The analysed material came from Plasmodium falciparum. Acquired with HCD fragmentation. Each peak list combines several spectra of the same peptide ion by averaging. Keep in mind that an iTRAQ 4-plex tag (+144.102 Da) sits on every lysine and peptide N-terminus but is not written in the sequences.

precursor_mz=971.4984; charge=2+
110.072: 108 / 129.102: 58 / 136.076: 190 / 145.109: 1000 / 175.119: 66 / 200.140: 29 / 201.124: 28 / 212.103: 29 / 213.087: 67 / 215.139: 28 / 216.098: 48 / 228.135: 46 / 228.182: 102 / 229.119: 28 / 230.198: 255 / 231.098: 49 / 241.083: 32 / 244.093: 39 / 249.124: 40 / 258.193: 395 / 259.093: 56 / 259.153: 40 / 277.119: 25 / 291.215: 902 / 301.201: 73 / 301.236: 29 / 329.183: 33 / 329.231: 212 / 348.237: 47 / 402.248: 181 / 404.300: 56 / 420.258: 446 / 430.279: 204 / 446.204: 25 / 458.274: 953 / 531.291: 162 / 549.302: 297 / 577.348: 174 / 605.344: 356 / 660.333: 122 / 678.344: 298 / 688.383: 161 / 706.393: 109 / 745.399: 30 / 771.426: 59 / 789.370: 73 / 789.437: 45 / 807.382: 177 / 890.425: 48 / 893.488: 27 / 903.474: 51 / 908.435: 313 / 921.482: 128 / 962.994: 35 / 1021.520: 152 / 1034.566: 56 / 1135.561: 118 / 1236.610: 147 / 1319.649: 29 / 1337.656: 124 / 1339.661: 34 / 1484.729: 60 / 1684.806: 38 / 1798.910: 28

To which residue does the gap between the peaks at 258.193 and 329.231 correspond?
Gap of 71.038 observed, consistent with residue mass 71.037 for alanine (A).

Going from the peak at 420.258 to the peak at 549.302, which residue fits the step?
The spacing of 129.044 matches glutamate (E), whose residue mass is 129.043.

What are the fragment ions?
y1 (291.215), y2 (420.258), y3 (549.302), y4 (678.344), y5 (807.382), y6 (908.435), y7 (1021.520), y8 (1135.561), y9 (1236.610), y10 (1337.656), y11 (1484.729), y13 (1684.806), b1 (258.193), b2 (329.231), b3 (458.274), b4 (605.344), b5 (706.393), b7 (921.482), b8 (1034.566), y2-H2O (402.248), y3-H2O (531.291), y4-H2O (660.333), y5-H2O (789.370), y6-H2O (890.425), y10-H2O (1319.649), b5-H2O (688.383), b7-H2O (903.474), a1 (230.198), a2 (301.236), a3 (430.279), a4 (577.348), a7 (893.488), parent-NH3^2 (962.994), NL-CO internal (200.140), TE-H2O internal (213.087), LT internal (215.139), TN internal (216.098), NL internal (228.135), TE internal (231.098), EE-H2O internal (241.083), FT internal (249.124), EE internal (259.093), EF internal (277.119), TNL internal (329.183), tag ion (145.109)

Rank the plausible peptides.
IAEFTTNLTEEEEK
Est. probability: 0.99

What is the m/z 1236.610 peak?
The identity of the m/z 1236.610 peak is y9: the last 9 residues (TNLTEEEEK), charge 1+.